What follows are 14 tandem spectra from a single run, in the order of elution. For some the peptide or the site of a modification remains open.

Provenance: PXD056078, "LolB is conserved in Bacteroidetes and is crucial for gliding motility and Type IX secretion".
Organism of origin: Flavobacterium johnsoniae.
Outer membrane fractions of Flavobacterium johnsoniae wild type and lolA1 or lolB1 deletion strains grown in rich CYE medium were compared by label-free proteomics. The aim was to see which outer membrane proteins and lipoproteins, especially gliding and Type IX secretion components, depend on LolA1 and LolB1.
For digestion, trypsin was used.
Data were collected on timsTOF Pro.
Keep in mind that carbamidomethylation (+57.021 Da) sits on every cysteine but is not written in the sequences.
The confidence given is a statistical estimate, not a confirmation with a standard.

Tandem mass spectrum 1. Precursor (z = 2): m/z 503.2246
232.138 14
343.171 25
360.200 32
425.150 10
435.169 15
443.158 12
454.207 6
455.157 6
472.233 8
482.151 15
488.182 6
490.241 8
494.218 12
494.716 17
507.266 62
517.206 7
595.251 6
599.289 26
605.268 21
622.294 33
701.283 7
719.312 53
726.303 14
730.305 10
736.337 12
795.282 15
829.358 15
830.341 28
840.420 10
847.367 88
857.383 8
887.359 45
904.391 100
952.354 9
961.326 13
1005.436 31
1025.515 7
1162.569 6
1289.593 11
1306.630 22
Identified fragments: 232.14 y2, 343.17 y3-NH3, 360.20 y3, 482.15 b5-NH3, 490.24 y4-NH3, 494.22 precursor-H2O++, 494.72 precursor-NH3++, 507.27 y4, 605.27 y5-NH3, 622.29 y5, 719.31 y6, 829.36 y7-H2O, 830.34 y7-NH3, 847.37 y7, 887.36 y8-NH3, 904.39 y8, 1005.44 precursor
Putative IDs:
* TGQN[Ammonia-loss]DFQGR, 40%
* TGQ[Ammonia-loss]NDFQGR, 35%
The site of the modification is ambiguous.

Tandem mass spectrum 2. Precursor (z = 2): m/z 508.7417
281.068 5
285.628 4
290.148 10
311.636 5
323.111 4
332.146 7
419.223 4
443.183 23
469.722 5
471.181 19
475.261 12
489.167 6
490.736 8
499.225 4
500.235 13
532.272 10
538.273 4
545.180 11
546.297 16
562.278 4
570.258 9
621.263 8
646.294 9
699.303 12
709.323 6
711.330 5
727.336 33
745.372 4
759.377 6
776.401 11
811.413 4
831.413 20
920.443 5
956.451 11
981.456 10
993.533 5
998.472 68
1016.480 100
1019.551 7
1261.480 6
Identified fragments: 290.15 y2, 471.18 b4, 475.26 y4, 500.24 precursor-NH3++, 546.30 y5, 699.30 y6, 709.32 b7-H2O, 727.34 b7, 1016.48 precursor
Putative IDs:
* FGIEAGKDR plus an aluminium ion in place of three protons (+23.958 Da), site not determined, 90%
Protein match: Transporter (SAMN05444388_102590, A0A1M5JLB0)
Residues: 277-285

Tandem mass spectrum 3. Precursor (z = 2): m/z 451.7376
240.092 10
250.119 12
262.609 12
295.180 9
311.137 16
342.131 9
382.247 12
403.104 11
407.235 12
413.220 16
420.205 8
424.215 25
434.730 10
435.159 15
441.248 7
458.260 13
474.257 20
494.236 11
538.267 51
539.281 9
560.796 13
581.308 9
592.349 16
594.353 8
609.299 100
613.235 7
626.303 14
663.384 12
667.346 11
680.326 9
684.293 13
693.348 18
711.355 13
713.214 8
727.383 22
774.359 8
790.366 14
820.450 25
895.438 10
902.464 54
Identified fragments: 311.14 b3, 424.22 b4, 538.27 b5, 581.31 a6, 592.35 y5, 609.30 b6, 663.38 y6
Putative IDs:
* QE[Dehydrated]ALNAFK, 85%

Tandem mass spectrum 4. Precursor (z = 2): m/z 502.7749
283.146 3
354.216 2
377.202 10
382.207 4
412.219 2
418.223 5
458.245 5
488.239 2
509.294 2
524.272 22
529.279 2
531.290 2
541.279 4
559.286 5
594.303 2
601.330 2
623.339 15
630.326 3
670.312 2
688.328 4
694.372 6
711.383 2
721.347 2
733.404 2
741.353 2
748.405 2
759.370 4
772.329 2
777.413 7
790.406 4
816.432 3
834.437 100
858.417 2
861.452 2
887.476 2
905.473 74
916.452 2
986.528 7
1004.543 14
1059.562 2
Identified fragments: 354.22 a5, 377.20 y3, 382.21 b5, 524.27 y4, 623.34 y5, 694.37 y6, 711.38 b8-H2O, 777.41 y7, 816.43 y8-H2O, 834.44 y8, 905.47 y9, 1004.54 precursor
Putative IDs:
* VAGT[Dehydrated]AVFTEK, 90%
Protein match: Superoxide dismutase [Cu-Zn] (SAMN05444388_102317, A0A1M6XA51)
Residues: 42-51

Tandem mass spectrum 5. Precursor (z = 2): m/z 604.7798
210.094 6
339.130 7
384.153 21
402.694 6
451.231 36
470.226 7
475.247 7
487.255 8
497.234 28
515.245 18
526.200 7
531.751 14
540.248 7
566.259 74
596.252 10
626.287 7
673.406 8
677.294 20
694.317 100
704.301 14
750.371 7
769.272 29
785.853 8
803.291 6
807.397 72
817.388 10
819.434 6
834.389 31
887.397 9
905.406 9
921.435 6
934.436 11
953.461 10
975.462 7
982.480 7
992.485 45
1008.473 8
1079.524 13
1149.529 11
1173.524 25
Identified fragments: 384.15 b4-H2O, 451.23 y3, 487.26 a5, 497.23 b5-H2O, 515.25 b5, 531.75 y9-NH3++, 566.26 y4, 626.29 b6-NH3, 677.29 y5-NH3, 694.32 y5, 807.40 y6, 887.40 b8-H2O, 905.41 b8, 921.44 y7, 975.46 y8-NH3, 992.49 y8, 1079.52 y9
Putative IDs:
* ESANLQDFER, 99%
Protein match: DUF3300 domain-containing protein (SAMN05444388_102334, A0A1M5J0N9)
Residues: 48-57

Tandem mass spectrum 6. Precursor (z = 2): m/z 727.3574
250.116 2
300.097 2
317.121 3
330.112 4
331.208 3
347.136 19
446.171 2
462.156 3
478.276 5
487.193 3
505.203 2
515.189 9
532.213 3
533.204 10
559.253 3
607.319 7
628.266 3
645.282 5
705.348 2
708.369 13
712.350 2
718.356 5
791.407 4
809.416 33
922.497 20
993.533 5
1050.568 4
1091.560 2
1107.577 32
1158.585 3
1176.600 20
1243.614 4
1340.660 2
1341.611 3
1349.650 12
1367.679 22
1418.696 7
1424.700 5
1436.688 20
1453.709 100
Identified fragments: 250.12 a2, 330.11 b3-NH3, 331.21 y3, 347.14 b3, 478.28 y4, 515.19 b6-NH3, 532.21 b6, 607.32 y5, 628.27 b7-NH3, 708.37 y6, 718.36 precursor-H2O++, 791.41 y7-H2O, 809.42 y7, 922.50 y8, 993.53 y9, 1107.58 y11, 1158.59 y12-H2O, 1176.60 y12, 1453.71 precursor
Putative IDs:
* NYS[Dehydrated]GGAITTEFGVR, 90%
Protein match: Susd and RagB outer membrane lipoprotein (SAMN05444388_10227, A0A1M5IBB6)
Residues: 471-484

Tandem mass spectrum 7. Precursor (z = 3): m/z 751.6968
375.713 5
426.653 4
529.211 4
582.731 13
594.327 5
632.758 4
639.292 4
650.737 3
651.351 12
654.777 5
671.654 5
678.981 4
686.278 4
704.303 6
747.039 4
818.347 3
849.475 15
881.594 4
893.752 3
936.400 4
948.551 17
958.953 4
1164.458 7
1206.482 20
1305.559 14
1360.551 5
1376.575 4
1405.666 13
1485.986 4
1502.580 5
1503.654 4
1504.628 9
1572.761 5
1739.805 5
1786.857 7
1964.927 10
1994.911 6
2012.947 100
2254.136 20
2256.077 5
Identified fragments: 375.71 y7++, 594.33 y5, 651.35 y6, 849.48 y8, 948.55 y9, 1206.48 b10, 1503.65 b13, 1994.91 y18-NH3
Putative IDs:
* LQPESQNLNEVVVVGYGVQK with an iron(III) ion in place of three protons (+52.911 Da); the site is not settled, 40%

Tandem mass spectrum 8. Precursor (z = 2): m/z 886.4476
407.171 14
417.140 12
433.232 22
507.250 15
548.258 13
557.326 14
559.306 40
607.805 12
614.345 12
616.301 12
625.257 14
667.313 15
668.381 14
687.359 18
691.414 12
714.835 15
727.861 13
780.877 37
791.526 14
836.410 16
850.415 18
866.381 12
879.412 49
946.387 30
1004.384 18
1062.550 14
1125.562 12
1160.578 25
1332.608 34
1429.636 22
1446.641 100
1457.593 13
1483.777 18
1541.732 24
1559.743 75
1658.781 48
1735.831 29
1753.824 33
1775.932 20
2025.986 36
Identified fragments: 507.25 y8++, 559.31 y5, 687.36 y6, 714.84 y12-H2O++, 850.42 y7, 1160.58 y9, 1332.61 y11, 1429.64 y12-NH3, 1446.64 y12, 1541.73 y13-H2O, 1559.74 y13, 1658.78 y14
Putative IDs:
* LVLNN[Deamidated]GFYYQDVTPK, 95%
Protein match: Lipopolysaccharide export system permease protein (SAMN05444388_106154, A0A1M5Q3Q0)
Residues: 208-222

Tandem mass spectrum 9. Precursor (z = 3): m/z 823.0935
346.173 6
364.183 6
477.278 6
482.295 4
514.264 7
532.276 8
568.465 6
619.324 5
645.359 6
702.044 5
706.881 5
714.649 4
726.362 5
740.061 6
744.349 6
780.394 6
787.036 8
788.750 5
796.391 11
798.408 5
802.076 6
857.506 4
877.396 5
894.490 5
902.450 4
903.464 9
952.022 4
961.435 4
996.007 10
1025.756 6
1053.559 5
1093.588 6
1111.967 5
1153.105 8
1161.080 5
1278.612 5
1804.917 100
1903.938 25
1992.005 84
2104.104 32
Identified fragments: 346.17 b3-H2O, 364.18 b3, 477.28 b4, 645.36 b6-H2O, 796.39 y16-NH3++, 996.01 y20++, 1161.08 b23++, 1804.92 y18, 1903.94 y19, 2104.10 y21
Putative IDs:
* YSILSVPVASTFTPSKGN[Deamidated]AQGVDK, 30%
* YSILSVPVASTFTPSKGNAQ[Deamidated]GVDK, 15%
The site of the modification is ambiguous.

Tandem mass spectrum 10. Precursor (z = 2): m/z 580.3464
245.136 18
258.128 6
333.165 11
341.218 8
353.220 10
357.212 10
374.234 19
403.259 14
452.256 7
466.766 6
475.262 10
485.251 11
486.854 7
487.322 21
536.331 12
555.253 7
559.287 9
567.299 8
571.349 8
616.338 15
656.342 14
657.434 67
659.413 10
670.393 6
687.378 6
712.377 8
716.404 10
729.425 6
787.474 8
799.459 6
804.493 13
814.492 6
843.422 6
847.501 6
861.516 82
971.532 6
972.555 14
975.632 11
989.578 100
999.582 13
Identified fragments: 341.22 LIN internal, 357.21 y3-NH3, 374.23 y3, 485.25 b6-H2O, 487.32 y4, 571.35 precursor-H2O++, 657.43 y6, 787.47 y7-NH3, 804.49 y7, 861.52 y8, 972.56 y10-NH3, 989.58 y10
Putative IDs:
* AVGAGFGLINIK, 99%
Protein match: Outer membrane protein beta-barrel domain-containing protein (SAMN05444388_104137, A0A1M5MDL2)
Residues: 66-77

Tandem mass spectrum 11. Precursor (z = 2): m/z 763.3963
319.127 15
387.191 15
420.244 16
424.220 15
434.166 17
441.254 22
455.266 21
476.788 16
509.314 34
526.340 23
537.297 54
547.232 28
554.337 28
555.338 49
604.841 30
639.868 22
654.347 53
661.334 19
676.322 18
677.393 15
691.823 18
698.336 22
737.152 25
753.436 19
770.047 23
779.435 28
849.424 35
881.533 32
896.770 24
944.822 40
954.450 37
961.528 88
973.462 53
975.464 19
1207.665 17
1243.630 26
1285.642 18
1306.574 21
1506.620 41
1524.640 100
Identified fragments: 319.13 y4, 455.27 b5, 526.34 a6, 537.30 b6-NH3, 547.23 y6, 554.34 b6, 654.35 PQSIID internal, 779.44 b8, 954.45 y10-H2O, 961.53 b10-H2O, 1207.67 b12
Putative IDs:
* VGALNVPQSIIDAGGD, 70%

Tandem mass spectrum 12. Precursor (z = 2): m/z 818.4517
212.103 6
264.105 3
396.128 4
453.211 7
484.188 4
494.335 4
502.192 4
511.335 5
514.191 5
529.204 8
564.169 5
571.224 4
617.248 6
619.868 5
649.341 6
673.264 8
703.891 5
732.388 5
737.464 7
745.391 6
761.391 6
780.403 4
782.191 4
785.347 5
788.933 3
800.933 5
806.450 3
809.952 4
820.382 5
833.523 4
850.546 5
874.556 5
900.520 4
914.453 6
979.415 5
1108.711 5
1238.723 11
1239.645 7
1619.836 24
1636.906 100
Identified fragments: 212.10 b2, 502.19 PEGMS internal, 529.20 b5, 619.87 y11++, 673.26 b7, 703.89 y13-H2O++, 737.46 y6, 745.39 b14++, 833.52 y7-NH3, 850.55 y7, 1238.72 y11, 1239.65 b12
Putative IDs:
* NPEGMSGIINIILHK, 99%

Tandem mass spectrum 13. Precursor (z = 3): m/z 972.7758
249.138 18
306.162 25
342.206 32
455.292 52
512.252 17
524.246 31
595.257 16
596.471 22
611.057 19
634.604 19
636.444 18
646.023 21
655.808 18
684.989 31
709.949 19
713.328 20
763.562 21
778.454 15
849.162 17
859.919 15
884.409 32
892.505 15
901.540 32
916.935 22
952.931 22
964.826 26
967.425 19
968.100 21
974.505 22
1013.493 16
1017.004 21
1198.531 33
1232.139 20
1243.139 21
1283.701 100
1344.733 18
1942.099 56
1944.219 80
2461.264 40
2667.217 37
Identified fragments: 524.25 b4, 655.81 b12++, 884.41 y8
Putative IDs:
* FTFQSQSN[Deamidated]GSKPMDYALEDFFGSSPK, 30%

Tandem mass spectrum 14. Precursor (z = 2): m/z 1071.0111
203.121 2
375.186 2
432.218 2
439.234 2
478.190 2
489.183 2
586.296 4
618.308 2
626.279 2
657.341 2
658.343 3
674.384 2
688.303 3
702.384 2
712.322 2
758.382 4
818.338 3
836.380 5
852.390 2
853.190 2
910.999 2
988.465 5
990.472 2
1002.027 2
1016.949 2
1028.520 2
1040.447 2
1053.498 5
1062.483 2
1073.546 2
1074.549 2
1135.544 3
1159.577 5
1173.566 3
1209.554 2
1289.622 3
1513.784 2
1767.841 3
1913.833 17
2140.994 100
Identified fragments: 432.22 b4, 439.23 y3, 586.30 y4, 657.34 y5, 688.30 b7-NH3, 758.38 y6, 852.39 b8, 988.47 y8, 1040.45 b10, 1062.48 precursor-NH3++, 1135.54 b11-H2O, 1289.62 y11, 2140.99 precursor
Putative IDs:
* INFGN[Deamidated]GTFMGIETTAFYTR, 80%